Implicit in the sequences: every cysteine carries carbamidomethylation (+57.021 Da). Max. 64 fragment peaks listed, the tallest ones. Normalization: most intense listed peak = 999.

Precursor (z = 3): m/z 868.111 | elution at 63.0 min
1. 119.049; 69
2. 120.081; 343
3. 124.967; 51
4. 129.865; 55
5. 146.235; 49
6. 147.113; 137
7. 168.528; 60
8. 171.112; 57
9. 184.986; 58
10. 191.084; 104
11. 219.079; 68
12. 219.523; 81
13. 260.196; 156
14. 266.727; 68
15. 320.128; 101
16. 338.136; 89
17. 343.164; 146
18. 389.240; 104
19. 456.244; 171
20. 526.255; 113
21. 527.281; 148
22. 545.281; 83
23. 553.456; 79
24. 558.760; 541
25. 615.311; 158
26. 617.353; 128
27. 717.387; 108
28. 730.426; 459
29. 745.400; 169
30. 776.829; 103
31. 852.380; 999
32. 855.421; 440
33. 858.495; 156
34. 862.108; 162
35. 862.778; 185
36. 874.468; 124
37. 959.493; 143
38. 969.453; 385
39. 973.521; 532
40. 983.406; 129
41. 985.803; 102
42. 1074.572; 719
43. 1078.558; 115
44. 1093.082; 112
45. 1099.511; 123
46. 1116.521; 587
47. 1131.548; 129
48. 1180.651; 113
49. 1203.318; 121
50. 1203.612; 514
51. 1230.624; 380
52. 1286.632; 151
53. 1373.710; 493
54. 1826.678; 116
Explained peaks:
147.11	y1
260.20	y2
389.24	y3
617.35	y5
858.50	y7
973.52	y8
1074.57	y9
1203.61	y10
1373.71	y12
874.47	y15^2
526.26	b5
855.42	b8
969.45	b9
1116.52	b10
1286.63	b12
862.11	parent-18^3
171.11	int(VA)
120.08	imm F
Rank 1: PEVAESLENFLGLETDLQDLELK
Confidence: 99%
Competing matches: none in contention
Modifications: none; Monoisotopic mass: 2601.3061 Da; Explained intensity: 48%; From protein: BMP/retinoic acid-inducible neural-specific protein 2 (BRINP2, Q9C0B6); Residues: 493-515; Organism: Homo sapiens; Precursor neutral mass: 2601.311 Da

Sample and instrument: Taxon: Homo sapiens. Protease: trypsin. Fragmented using HCD.